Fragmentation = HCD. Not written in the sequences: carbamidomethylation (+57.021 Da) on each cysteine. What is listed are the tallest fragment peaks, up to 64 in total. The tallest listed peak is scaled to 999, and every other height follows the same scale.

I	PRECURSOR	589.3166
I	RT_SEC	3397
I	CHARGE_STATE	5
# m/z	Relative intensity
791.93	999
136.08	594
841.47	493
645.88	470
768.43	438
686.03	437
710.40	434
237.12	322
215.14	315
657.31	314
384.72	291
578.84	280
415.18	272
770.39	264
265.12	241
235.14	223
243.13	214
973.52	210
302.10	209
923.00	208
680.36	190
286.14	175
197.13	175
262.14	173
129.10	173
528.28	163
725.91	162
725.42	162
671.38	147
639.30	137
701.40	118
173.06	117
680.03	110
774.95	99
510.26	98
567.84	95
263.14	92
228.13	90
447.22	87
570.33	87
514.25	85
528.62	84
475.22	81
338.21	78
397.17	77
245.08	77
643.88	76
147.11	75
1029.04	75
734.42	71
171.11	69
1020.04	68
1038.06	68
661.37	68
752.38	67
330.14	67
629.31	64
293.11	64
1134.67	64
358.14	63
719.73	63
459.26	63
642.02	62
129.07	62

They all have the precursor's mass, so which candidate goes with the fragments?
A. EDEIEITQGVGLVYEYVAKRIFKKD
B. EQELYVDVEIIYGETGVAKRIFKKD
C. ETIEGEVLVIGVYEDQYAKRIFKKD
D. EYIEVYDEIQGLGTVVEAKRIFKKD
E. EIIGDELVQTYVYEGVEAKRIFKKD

EIIGDELVQTYVYEGVEAKRIFKKD, choice E. Matched b and y ions by option: 2 for A, 1 for B, 1 for C, 4 for D and 12 for E.

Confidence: almost certain
Identified fragments: 262.14: y2, 1134.67: y9, 567.84: y9++, 645.88: y11++, 710.40: y12++, 791.93: y13++, 841.47: y14++, 923.00: y15++, 973.52: y16++, 243.13: b2, 657.31: b6, 770.39: b7, 701.40: y12-H2O++, 1029.04: y17-NH3++, 338.21: b3-H2O, 510.26: b5-H2O, 639.30: b6-H2O, 752.38: b7-H2O, 215.14: a2, 629.31: a6, 171.11: int IG, 173.06: int GD, 228.13: int VQ, 235.14: int YV-CO, 237.12: int TY-CO, 245.08: int DE, 263.14: int YV, 265.12: int TY, 286.14: int IGD, 293.11: int YE, 302.10: int GDE, 415.18: int IGDE, 136.08: immonium Y